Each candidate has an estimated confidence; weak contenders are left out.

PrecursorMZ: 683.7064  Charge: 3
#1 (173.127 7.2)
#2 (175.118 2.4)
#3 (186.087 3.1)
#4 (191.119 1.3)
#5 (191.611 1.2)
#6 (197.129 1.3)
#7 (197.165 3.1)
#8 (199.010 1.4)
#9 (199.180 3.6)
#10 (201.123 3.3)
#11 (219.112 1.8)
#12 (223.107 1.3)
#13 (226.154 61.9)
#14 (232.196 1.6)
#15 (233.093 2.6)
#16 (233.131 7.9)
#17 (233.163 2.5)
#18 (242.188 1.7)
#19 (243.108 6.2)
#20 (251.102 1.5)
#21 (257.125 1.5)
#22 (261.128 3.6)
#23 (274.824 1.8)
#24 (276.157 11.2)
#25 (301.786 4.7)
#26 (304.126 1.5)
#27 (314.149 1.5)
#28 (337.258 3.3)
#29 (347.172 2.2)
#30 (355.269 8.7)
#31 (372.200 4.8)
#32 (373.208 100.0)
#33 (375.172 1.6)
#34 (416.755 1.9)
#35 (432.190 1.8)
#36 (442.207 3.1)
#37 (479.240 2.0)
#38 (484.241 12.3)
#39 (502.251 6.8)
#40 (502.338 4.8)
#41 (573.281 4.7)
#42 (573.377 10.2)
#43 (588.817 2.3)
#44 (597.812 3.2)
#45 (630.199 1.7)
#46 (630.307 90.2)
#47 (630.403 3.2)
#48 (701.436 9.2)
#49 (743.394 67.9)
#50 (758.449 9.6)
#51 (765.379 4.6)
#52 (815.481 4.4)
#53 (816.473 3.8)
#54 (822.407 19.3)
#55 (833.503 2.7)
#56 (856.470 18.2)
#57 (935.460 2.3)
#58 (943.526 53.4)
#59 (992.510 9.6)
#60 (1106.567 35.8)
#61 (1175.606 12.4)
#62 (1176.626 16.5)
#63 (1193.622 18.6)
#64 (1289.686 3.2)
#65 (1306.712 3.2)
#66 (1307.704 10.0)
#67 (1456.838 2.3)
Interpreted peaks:
173.13 → SI-28 internal
186.09 → GQ internal
191.12 → FA-28 internal
201.12 → SI internal
219.11 → FA internal
223.11 → YS-28 internal
226.15 → PK internal
233.09 → YS-18 internal
242.19 → b2
243.11 → GGQ internal
251.10 → YS internal
257.13 → AGAG internal
276.16 → y2
337.26 → b3-18
347.17 → FAGA internal
355.27 → b3
372.20 → y7^2
373.21 → y3
484.24 → y4-18
502.25 → y4
502.34 → b4
573.28 → y5
573.38 → b5
588.82 → b12-17^2
630.31 → y6
630.40 → b6
701.44 → b7
743.39 → y7
758.45 → b8
765.38 → y16-18^2
815.48 → b9
856.47 → y8
943.53 → b10
1106.57 → y10
1175.61 → b12-18
1176.63 → b12-17
1193.62 → b12
1289.69 → b13-17
1306.71 → b13
Match: KIIFAGAGGQYSILGAEPKE
Confidence: 0.99
Alternative assignments: n/a
Precursor error: +1.5 ppm
Intensity explained: 86%
Bond coverage: 16 of 19
Protein: RCC1-like domain-containing protein (SMACR_00722, A0A8S9A1E7)
Protein positions: 601-620
Observed mass: 2048.097 Da
Order not fixed by the main ion series: K1-I2, Y11-S12, K19-E20

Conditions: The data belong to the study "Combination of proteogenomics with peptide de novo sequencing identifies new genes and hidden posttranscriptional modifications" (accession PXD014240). The material is from Sordaria macrospora. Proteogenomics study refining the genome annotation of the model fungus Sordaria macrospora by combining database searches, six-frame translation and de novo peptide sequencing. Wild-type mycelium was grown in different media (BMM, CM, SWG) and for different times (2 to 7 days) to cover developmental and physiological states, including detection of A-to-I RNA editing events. Conditions of this sample: strain: R19027 (wild type); genotype: wild type; genome: PRJNA391581; material: mycelium; time: 7 days; medium: BMM liquid medium; method: trypsin digestion, pH 8. The digesting enzyme was trypsin.